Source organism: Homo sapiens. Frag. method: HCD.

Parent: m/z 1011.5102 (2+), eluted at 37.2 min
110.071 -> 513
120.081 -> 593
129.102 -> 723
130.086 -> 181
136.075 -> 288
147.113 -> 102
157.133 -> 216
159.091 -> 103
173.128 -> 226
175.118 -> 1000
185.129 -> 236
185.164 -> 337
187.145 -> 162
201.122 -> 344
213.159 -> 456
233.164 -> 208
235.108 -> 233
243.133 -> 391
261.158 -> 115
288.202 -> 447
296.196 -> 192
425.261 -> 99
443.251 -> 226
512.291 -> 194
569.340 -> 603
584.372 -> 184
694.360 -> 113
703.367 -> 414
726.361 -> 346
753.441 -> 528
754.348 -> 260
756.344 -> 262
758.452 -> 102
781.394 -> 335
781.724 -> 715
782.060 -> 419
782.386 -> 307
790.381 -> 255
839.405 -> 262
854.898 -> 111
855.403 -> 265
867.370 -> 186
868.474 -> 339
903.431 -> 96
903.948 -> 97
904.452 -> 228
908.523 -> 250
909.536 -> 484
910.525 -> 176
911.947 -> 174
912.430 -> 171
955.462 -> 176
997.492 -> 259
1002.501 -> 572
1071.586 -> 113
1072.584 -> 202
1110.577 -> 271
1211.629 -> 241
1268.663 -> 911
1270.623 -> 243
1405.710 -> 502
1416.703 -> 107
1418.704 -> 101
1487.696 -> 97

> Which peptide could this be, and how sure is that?
[Carbamyl]-ISIEMHGTLEDQLSHLR
Confidence: confident, 99%
Next best: -

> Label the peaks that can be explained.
{"y1 +R": 175.12, "y2 +L": 288.20, "y3 +H": 425.26, "y4 +S": 512.29, "y6 +QL": 753.44, "y7 +D": 868.47, "y8 +E": 997.49, "y9 +L": 1110.58, "y10 +T": 1211.63, "y11 +G": 1268.66, "y12 +H": 1405.71, "y12(2+)": 703.37, "b6": 754.35, "b8 +GT": 912.43, "y12-H2O(2+)": 694.36, "b14-H2O(2+)": 790.38, "a1": 129.10, "a6": 726.36, "precursor-H2O(2+)": 1002.50, "internal SI-CO": 173.13, "internal SI": 201.12, "internal IE": 243.13, "imm. H": 110.07}